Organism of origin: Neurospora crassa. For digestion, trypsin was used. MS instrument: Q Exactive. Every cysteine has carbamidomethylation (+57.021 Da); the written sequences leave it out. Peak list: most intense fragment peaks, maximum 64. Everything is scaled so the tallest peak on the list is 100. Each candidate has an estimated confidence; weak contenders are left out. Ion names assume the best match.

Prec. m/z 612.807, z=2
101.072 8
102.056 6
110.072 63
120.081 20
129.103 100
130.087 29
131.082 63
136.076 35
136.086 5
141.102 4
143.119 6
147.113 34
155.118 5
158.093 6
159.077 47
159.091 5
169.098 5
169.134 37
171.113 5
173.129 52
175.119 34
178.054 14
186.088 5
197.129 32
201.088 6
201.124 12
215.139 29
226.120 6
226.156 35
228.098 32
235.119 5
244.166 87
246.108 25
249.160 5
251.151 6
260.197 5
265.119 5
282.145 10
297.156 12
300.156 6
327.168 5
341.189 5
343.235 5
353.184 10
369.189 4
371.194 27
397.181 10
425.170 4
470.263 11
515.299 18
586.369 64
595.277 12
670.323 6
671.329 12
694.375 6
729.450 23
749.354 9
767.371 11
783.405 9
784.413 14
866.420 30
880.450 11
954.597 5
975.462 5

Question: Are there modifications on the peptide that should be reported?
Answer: No, none.

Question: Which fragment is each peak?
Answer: y1 at 147.113; y2 at 244.166; y3 at 343.235; y6 at 694.375; y8 at 866.420; b2 at 159.077; b3 at 246.108; y1-H2O at 129.103; y1-NH3 at 130.087; y2-H2O at 226.156; b3-H2O at 228.098; a2 at 131.082; imm. Y at 136.076

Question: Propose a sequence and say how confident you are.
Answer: SASLGDTYSVPK
Posterior probability: 0.99

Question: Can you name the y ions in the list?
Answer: y1, y2, y3, y6 and y8.

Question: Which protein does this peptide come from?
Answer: Endoplasmic reticulum oxidoreductin-1 (ero-1, Q7SEY9), residues 216 to 227.

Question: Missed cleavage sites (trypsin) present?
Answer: Count: 0.